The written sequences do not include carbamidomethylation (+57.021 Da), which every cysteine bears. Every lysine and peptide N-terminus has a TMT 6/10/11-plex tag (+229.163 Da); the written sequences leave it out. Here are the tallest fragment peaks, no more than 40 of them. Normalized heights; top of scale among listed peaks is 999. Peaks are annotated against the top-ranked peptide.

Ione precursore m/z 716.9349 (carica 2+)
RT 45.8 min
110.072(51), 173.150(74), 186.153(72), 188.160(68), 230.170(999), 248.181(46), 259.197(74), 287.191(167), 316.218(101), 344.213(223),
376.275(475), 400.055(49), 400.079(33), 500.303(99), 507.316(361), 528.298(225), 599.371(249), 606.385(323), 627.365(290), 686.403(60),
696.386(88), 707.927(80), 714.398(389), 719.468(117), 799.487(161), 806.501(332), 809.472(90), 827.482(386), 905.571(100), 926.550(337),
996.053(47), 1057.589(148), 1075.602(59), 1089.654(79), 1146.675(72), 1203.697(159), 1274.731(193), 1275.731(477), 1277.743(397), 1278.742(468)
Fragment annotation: y1 = 376.275; y2 = 507.316; y3 = 606.385; y4 = 719.468; y5 = 806.501; y6 = 905.571; y8 = 1089.654; y9 = 1146.675; b1 = 287.191; b2 = 344.213; b4 = 528.298; b5 = 627.365; b6 = 714.398; b7 = 827.482; b8 = 926.550; b9 = 1057.589; b6-H2O = 696.386; b7-H2O = 809.472; a1 = 259.197; a2 = 316.218; a4 = 500.303; a5 = 599.371; a6 = 686.403; a7 = 799.487; parent-H2O++ = 707.927; intact tag = 230.170
Match: GGPSVSIVMK (confidence 0.99)
Mods: only the fixed ones; Share of listed intensity explained: 73%; Backbone bonds with an ion: 8 of 9; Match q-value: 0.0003; Organism: Rattus norvegicus; Order not fixed by the main ion series: P3-S4

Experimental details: The sample is from Rattus norvegicus. Heated tissue or blood lysates processed with modified SP3, trypsin digestion, TMT10 labelling; shotgun LC-MS/MS on Q Exactive and Orbitrap Fusion Lumos. Digestion enzyme: trypsin. The technique used to fragment the peptides was HCD.